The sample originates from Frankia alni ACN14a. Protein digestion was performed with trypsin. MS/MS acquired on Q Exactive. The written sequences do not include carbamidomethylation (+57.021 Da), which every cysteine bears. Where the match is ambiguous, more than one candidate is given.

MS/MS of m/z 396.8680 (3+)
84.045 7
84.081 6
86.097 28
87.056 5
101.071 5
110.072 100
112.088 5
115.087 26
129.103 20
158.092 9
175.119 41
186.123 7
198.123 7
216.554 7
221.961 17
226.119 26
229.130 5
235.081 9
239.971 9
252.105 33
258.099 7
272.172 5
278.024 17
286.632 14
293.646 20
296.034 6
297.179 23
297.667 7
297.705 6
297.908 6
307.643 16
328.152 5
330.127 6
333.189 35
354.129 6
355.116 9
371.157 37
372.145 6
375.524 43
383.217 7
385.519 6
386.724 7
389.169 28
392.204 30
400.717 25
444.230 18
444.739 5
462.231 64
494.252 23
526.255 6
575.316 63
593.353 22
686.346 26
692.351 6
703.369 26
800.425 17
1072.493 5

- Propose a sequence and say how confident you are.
  NHHPQLESAR
Estimated confidence: 99%
Other possibilities: n/a

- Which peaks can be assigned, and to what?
  84.045 (imm. E-H2O); 86.097 (imm. L/I); 87.056 (a1); 101.071 (imm. Q); 110.072 (imm. H); 112.088 (imm. R-NH3); 158.092 (y1-NH3); 175.119 (y1); 198.123 (internal PQ-CO); 226.119 (internal PQ); 229.130 (y2-NH3); 235.081 (b2-NH3); 307.643 (b5^2); 333.189 (y3); 371.157 (b3-H2O); 372.145 (b3-NH3); 389.169 (b3); 392.204 (y7-NH3^2); 400.717 (y7^2); 462.231 (y4); 575.316 (y5); 686.346 (y6-NH3); 703.369 (y6); 800.425 (y7)

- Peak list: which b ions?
  b3 and b5.